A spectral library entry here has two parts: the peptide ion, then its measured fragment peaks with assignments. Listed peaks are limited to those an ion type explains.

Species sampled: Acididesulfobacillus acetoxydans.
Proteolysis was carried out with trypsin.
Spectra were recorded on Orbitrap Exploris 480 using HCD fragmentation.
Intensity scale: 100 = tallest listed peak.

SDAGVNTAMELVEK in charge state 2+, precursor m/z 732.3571
1034.525 100 <y9>,
331.126 46 <b4>,
203.068 33 <b2>,
819.432 32 <y7>,
920.484 32 <y8>,
1190.618 25 <y11>,
129.103 24 <y1-18>,
748.396 22 <y6>,
402.201 21 <a5>,
430.192 19 <b5>,
274.103 18 <b3>,
1017.500 17 <y9-17>,
488.303 16 <y4>,
375.225 15 <y3>,
313.116 14 <b4-18>,
147.113 13 <y1>,
723.857 11 <prec-17^2+>,
276.156 11 <y2>,
1133.589 10 <y10>,
258.146 9 <y2-18>,
228.135 9 <int AGV>,
1016.512 9 <y9-18>,
216.100 8 <int NT>,
1261.647 7 <y12>,
412.184 6 <b5-18>,
175.072 6 <a2>,
1173.569 6 <y11-17>,
244.093 6 <int DAG>,
508.760 5 <y9-18^2+>,
102.056 5 <imm E>,
315.168 5 <int VNT>,
645.283 5 <b7>,
187.072 5 <int DA>
Confidence in the match: high, 99%

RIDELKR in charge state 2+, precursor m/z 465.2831
456.770 100 <prec-17^2+>,
175.120 89 <y1>,
755.445 60 <b6>,
385.222 29 <b3>,
545.347 26 <y4>,
773.457 18 <y6>,
514.267 14 <b4>,
660.367 13 <y5>,
456.279 13 <prec-18^2+>,
627.351 13 <b5>,
157.110 10 <y1-18>,
416.304 8 <y3>,
738.417 7 <b6-17>
Confidence in the match: high, 99%

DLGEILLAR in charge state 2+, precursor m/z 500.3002
771.476 100 <y7>,
201.124 93 <a2>,
585.410 39 <y5>,
472.330 25 <y4>,
229.119 18 <b2>,
714.454 11 <y6>,
286.143 10 <b3>,
359.244 9 <y3>,
175.120 9 <y1>,
246.159 6 <y2>,
300.158 5 <int LGE>,
415.184 5 <b4>,
387.187 4 <a4>
Confidence in the match: high, 99%

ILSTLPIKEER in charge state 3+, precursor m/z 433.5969
771.440 100 <y6>,
386.224 49 <y6^2+>,
536.805 40 <y9^2+>,
199.181 33 <a2>,
284.162 24 <int LST-18>,
593.349 21 <y10^2+>,
561.303 16 <y4>,
442.767 14 <y7^2+>,
189.088 11 <int ST>,
304.163 10 <y2>,
884.523 9 <y7>,
674.386 9 <y5>,
227.176 9 <b2>,
183.151 7 <int LP-28>,
175.120 6 <y1>,
493.291 6 <y8^2+>,
985.570 5 <y8>,
171.078 5 <int ST-18>,
302.174 4 <int LST>,
584.344 4 <y10-18^2+>,
187.146 4 <int TL-28>,
161.094 3 <int ST-28>,
527.802 3 <y9-18^2+>,
173.130 3 <int LS-28>,
1072.598 2 <y9>,
211.145 2 <int LP>,
397.245 2 <b4-18>,
201.125 2 <int LS>,
468.282 2 <int PIKE>,
484.284 1 <y8-18^2+>,
215.141 1 <int TL>
Confidence in the match: high, 99%

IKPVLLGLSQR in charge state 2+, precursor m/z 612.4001
982.611 100 <y9>,
786.487 31 <y7>,
491.808 26 <y9^2+>,
560.318 24 <y5>,
673.404 19 <y6>,
197.130 14 <int PV>,
169.134 13 <int PV-28>,
310.215 10 <int PVL>,
242.188 10 <b2>,
555.858 9 <y10^2+>,
885.558 8 <y8>,
175.120 5 <y1>,
423.299 4 <int PVLL>,
965.586 3 <y9-17>,
201.124 3 <int LS>,
390.209 2 <y3>,
503.296 2 <y4>,
225.160 2 <b2-17>
Confidence in the match: high, 99%